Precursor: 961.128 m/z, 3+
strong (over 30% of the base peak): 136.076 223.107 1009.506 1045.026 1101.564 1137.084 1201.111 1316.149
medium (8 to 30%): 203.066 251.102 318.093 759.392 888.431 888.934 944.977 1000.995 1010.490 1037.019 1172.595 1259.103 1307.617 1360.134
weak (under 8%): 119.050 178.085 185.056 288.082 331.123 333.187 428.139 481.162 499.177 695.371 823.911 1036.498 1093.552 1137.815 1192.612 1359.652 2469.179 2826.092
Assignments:
333.19  y3
695.37  y13^2
759.39  y14^2
823.91  y15^2
888.43  y16^2
944.98  y17^2
1009.51  y18^2
1045.03  y19^2
1101.56  y20^2
1137.08  y21^2
1172.60  y22^2
1201.11  y23^2
1316.15  y25^2
1359.65  y26^2
251.10  b2
481.16  b4
1001.00  y18-17^2
1036.50  y19-17^2
1192.61  y23-17^2
1307.62  y25-17^2
223.11  a2
185.06  int. SN(deam)-18
203.07  int. SN(deam)
288.08  int. N(deam)DG
318.09  int. SN(deam)D
136.08  immonium Y
888.93  y16^2+i
Peptide candidates:
* YSN(deam)DGAALAELEEQAASANKPNFRGTR: confident, 99%
Modifications: deamidation on N3 | Formula: C121H189N37O45 | Calculated monoisotopic mass: 2880.3638 Da | Intensity explained: 86% | From protein: A-kinase anchor protein 4 (AKAP4, Q5JQC9) | Species: Homo sapiens | Measured neutral mass: 2880.362 Da | Order taken from the database: N3-D4, A15-R24, G25-R27

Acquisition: The biological source of the sample is Homo sapiens. Experimental condition: material: ejaculated spermatozoa. The protease here was trypsin. Peptide fragmentation: HCD.